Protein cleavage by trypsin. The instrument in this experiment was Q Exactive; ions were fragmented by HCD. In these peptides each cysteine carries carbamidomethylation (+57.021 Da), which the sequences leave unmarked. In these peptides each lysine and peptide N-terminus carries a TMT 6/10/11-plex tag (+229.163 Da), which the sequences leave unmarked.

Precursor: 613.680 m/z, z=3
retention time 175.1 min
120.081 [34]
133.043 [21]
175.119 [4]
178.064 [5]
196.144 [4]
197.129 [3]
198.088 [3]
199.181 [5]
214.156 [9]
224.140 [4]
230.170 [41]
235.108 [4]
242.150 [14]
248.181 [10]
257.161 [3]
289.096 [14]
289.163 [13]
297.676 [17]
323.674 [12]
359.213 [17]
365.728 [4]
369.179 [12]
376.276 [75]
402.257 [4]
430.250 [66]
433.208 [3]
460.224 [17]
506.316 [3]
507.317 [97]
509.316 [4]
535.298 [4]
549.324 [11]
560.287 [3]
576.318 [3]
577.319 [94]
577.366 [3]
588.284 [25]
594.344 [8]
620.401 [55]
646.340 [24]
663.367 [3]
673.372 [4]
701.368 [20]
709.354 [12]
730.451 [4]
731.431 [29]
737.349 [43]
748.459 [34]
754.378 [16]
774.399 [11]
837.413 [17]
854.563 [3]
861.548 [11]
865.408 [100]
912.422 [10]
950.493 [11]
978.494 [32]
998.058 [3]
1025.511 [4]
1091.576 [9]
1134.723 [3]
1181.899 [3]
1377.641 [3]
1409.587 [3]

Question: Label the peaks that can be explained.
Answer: 376.276 (y1 +K), 507.317 (y2 +M), 620.401 (y3 +L), 748.459 (y4 +Q), 861.548 (y5 +L), 359.213 (b1 +E), 430.250 (b2 +A), 577.319 (b3 +F), 737.349 (b4 +C), 865.408 (b5 +Q), 978.494 (b6 +L), 1091.576 (b7 +L), 730.451 (y4-H2O), 731.431 (y4-NH3), 402.257 (a2), 549.324 (a3), 709.354 (a4), 837.413 (a5), 950.493 (a6), 214.156 (internal QL-CO), 242.150 (internal QL), 289.096 (internal CQ), 120.081 (imm. F), 133.043 (imm. C(cam)), 230.170 (intact tag)

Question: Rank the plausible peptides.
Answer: EAFCQLLQLMK
Assignment confidence: firm, 99%

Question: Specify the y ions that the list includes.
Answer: y1, y2, y3, y4 and y5.

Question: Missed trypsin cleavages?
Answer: No missed sites.

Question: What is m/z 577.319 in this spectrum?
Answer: m/z 577.319 is assigned as b3, that is, the first 3 residues (EAF), charge 1+.

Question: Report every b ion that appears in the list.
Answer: b1, b2, b3, b4, b5, b6 and b7.